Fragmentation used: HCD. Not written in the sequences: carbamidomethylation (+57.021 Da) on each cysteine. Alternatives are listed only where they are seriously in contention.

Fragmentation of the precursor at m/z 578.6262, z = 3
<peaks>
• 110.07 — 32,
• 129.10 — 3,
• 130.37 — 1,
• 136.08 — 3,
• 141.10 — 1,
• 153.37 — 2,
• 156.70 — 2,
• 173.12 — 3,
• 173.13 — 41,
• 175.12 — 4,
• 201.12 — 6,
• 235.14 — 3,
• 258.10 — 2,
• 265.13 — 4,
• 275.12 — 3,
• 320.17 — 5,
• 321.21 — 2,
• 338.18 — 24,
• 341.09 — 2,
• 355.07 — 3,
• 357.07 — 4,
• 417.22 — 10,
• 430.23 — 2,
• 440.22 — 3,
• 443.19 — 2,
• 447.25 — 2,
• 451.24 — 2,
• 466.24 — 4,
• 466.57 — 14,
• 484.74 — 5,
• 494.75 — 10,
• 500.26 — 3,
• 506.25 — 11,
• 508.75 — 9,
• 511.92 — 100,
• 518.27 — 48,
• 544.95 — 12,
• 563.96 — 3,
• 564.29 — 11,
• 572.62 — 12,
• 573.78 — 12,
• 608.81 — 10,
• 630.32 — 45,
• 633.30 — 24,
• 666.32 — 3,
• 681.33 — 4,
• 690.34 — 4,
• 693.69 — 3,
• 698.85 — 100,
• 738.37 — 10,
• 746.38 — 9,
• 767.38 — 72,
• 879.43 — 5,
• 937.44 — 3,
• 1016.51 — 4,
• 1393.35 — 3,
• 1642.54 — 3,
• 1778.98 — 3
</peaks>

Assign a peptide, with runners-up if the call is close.
TVHHIRDEIDTGANR (0.99)

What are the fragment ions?
175.12 -> y1 +R; 417.22 -> y4 +GAN; 518.27 -> y5 +T; 633.30 -> y6 +D; 746.38 -> y7 +I; 573.78 -> y10^2 +RDE; 630.32 -> y11^2 +I; 698.85 -> y12^2 +H; 466.24 -> y12^3; 767.38 -> y13^2 +H; 511.92 -> y13^3; 544.95 -> y14^3 +V; 201.12 -> b2 +TV; 338.18 -> b3 +H; 430.23 -> b7^2; 494.75 -> b8^2 +E; 608.81 -> b10^2 +ID; 500.26 -> y5-H2O; 690.34 -> y12-NH3^2; 320.17 -> b3-H2O; 173.13 -> a2; 572.62 -> prec-H2O^3; 275.12 -> HH internal; 110.07 -> imm. H